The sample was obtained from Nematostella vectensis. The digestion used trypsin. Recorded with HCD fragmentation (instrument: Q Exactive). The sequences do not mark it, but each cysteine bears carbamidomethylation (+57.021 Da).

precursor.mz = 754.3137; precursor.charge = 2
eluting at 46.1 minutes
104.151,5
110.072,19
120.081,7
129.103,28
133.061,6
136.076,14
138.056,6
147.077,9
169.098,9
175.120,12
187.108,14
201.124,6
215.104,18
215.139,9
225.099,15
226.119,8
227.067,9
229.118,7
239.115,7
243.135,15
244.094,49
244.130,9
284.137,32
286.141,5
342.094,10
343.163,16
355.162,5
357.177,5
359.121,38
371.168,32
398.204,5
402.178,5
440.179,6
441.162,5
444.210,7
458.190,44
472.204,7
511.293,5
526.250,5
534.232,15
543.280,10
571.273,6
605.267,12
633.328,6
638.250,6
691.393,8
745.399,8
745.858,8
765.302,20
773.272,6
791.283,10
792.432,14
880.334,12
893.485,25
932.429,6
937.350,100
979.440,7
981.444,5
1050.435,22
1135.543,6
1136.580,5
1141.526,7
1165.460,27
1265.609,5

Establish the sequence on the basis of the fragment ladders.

A precursor at m/z 754.3137 with charge 2+ means a neutral mass of 1506.613 Da.

We read the y series from the C-terminus, starting from water plus a proton (19.018):
y1 147.077: +128.059 = Q
y2 284.137: +137.060 = H
y3 371.168: +87.031 = S
y4 534.232: +163.064 = Y
y5 605.267: +71.035 = A
y6 765.302: +160.035 = C(+57.02)
y7 880.334: +115.032 = D
y8 937.350: +57.016 = G
y9 1050.435: +113.085 = L/I
y10 1165.460: +115.025 = D
End of the y ladder to MH+: 342.16 = unidentified residues

b series, read from the N-terminus, beginning at a proton (1.007):
b2 215.104: +214.097 = perhaps D + V (order unknown)
b3 343.163: +128.059 = Q
b4 458.190: +115.027 = D
b5 571.273: +113.083 = L/I

From these steps alone: <214.097>QDLGDCAYSHQ. Each L may be isoleucine.

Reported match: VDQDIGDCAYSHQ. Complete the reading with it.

- VD: calculated 214.095, observed 214.097
The whole peptide comes to 1506.605 Da, against 1506.613 measured.

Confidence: 0.99
Matched peaks:
147.077	y1
284.137	y2
371.168	y3
534.232	y4
605.267	y5
765.302	y6
880.334	y7
937.350	y8
1050.435	y9
1165.460	y10
215.104	b2
343.163	b3
458.190	b4
571.273	b5
440.179	b4-H2O
441.162	b4-NH3
187.108	a2
543.280	a5
201.124	int(DI-CO)
225.099	int(SH)
229.118	int(DI)
244.094	int(DQ)
286.141	int(DIG)
357.177	int(QDI)
359.121	int(DQD)
472.204	int(DQDI)
110.072	immonium H
136.076	immonium Y